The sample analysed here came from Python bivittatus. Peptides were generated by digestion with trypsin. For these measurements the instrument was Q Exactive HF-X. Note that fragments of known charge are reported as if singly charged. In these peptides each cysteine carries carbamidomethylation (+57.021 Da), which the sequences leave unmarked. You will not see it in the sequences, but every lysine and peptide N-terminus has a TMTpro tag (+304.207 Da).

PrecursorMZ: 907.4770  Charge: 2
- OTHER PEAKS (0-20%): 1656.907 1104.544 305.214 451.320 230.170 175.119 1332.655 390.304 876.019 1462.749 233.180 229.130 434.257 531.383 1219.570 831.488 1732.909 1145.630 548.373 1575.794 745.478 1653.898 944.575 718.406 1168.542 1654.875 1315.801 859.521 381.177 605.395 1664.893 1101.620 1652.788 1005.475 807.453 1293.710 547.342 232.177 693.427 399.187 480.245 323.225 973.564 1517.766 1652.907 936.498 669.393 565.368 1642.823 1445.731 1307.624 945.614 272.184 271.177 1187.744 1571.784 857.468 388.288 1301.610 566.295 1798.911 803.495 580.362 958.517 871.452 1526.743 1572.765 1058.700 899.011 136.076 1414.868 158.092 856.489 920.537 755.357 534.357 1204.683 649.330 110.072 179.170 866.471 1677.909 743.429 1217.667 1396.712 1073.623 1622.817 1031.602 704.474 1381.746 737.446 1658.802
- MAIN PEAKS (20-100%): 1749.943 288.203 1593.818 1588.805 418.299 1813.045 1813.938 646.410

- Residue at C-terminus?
  Arginine, i.e. R.

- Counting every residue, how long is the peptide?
  Peptide length = 12 residues.

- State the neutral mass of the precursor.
  From (m/z − 1.00728) × 2 we get 1812.939 Da.

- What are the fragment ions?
  y(1) at 175.12, y(2) at 288.20, y(4) at 566.30, y(9) at 1168.54, b(1) at 418.30, b(2) at 531.38, b(3) at 646.41, b(4) at 745.48, b(5) at 859.52, b(6) at 973.56, b(7) at 1101.62, b(10) at 1526.74, y(1)-NH3 at 158.09, y(2)-NH3 at 271.18, y(5)-CH4SO at 649.33, y(8)-CH4SO at 1005.48, y(9)-CH4SO at 1104.54, y(10)-CH4SO at 1219.57, y(11)-CH4SO at 1332.66, b(10)-CH4SO at 1462.75, b(11)-NH3 at 1622.82, a(1) at 390.30, a(7) at 1073.62, p at 1813.94, immonium Y at 136.08, whole tag at 305.21

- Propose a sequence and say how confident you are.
  LLDVNNQM[Oxidation]YDLR (prob. 0.99)

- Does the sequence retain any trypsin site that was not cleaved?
  No site was missed.

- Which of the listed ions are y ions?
  y1, y2, y4 and y9.

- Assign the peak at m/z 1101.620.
  The annotation at m/z 1101.620 is b(7), which stands for the first 7 residues (LLDVNNQ), charge 1+.